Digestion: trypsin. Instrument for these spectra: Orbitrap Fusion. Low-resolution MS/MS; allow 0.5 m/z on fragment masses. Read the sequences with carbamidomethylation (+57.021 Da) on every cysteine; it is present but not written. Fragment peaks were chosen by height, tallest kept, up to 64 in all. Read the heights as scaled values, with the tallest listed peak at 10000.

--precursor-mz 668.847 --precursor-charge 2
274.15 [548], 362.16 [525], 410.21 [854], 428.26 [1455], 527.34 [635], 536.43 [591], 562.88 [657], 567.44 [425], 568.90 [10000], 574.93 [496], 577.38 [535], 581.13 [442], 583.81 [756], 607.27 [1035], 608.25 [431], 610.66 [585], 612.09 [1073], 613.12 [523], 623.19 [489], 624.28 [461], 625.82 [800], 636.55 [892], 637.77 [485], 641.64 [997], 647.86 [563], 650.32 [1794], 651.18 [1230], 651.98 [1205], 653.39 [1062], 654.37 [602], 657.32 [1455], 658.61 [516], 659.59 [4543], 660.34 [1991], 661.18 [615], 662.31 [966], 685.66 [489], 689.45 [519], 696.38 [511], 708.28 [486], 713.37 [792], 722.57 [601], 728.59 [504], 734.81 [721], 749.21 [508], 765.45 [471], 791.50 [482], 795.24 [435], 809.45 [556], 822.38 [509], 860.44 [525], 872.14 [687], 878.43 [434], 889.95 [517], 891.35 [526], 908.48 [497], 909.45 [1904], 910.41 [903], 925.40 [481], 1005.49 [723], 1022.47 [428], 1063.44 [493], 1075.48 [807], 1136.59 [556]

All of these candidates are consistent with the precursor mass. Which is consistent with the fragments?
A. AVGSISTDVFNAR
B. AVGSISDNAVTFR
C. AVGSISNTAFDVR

Answer C: AVGSISNTAFDVR.

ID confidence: 99%
Peak identities:
ion	m/z
y2	274.15
b5-H2O	410.21
b5	428.26
y4	536.43
y5	607.27
y5 isotope	608.25
prec-H2O²⁺	659.59
y6	708.28
b8-NH3	713.37
y7	822.38
y8-H2O	891.35
y8	909.45
y8 isotope	910.41
y9-NH3	1005.49
y9	1022.47
b11	1063.44